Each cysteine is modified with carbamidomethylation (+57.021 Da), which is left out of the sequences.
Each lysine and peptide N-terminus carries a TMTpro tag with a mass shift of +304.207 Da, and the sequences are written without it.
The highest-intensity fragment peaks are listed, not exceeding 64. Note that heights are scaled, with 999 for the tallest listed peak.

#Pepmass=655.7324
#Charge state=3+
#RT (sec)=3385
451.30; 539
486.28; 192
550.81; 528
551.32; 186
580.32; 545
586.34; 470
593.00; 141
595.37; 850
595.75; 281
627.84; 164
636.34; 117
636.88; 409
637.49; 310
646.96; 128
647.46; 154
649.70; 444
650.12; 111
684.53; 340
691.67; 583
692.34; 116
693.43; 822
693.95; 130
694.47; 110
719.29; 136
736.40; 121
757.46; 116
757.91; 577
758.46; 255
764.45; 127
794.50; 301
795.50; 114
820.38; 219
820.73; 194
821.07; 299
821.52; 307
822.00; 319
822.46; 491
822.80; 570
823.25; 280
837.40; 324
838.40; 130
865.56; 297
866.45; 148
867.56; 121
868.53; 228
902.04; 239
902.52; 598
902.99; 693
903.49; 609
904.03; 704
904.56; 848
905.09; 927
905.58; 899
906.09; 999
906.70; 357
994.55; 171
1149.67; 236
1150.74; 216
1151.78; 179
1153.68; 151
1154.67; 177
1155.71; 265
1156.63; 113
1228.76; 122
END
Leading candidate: KAYEATLEK, very strong, 99%
Formula: C71[13C]21H152N14[15N]6O25; Mass error: -0.5 ppm; Order not fixed by the main ion series: A2-Y3
Assigned peaks:
451.30,y1
486.28,b3^2+
550.81,b4^2+
580.32,y2
586.34,b5^2+
627.84,b6-H2O^2+
636.88,b6^2+
649.70,prec-H2O^3+
693.43,y3
757.91,b8^2+
794.50,y4
795.50,y4 iso1
865.56,y5
866.45,y5 iso1
994.55,y6
1153.68,b5-H2O
1228.76,y8

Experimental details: The sample was prepared from Macaca mulatta. Sample conditions: run type: fraction series; material: seminal fluid; mixed conditions: pre-THC, moderate THC, heavy THC and post-discontinuation samples plus pooled reference. Protein digestion was performed with trypsin. Instrument | Orbitrap Fusion. Low-resolution MS/MS; allow 0.5 m/z on fragment masses.